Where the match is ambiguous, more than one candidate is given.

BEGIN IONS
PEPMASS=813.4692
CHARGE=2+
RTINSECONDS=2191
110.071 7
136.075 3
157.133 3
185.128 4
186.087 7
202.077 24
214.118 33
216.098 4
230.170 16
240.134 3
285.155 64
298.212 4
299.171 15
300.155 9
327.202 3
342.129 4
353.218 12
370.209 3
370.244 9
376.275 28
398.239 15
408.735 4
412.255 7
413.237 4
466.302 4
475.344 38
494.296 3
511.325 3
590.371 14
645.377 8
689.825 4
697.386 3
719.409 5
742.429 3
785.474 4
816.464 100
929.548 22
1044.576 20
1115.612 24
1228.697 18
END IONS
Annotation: 376.275 (y1 +K(+229.16)), 475.344 (y2 +V), 590.371 (y3 +D), 719.409 (y4 +E), 816.464 (y5 +P), 929.548 (y6 +L), 1044.576 (y7 +D), 1115.612 (y8 +A), 1228.697 (y9 +L), 214.118 (b2 +VN), 285.155 (b3 +A), 398.239 (b4 +I), 511.325 (b5 +L), 697.386 (b7 +AD), 494.296 (b5-NH3), 370.244 (a4), 157.133 (internal AI-CO), 185.128 (internal AI), 186.087 (internal NA), 298.212 (internal AIL), 299.171 (internal NAI), 300.155 (internal LAD), 342.129 (internal PED), 412.255 (internal NAIL), 413.237 (internal ILAD), 230.170 (tag ion)
Potential peptides: {"VNAILADLPEDVK(+229.16)": "99%"}
Theoretical neutral mass: 1624.9239 Da
Bonds covered: 11 of 12
Observed mass: 1624.924 Da
Residues whose order the peaks leave open: V1-N2

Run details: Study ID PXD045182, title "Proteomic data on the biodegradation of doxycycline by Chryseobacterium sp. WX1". Taxonomy: Chryseobacterium sp. P567. The enzyme used for digestion was trypsin. Which instrument and fragmentation? Orbitrap Exploris 480 and HCD.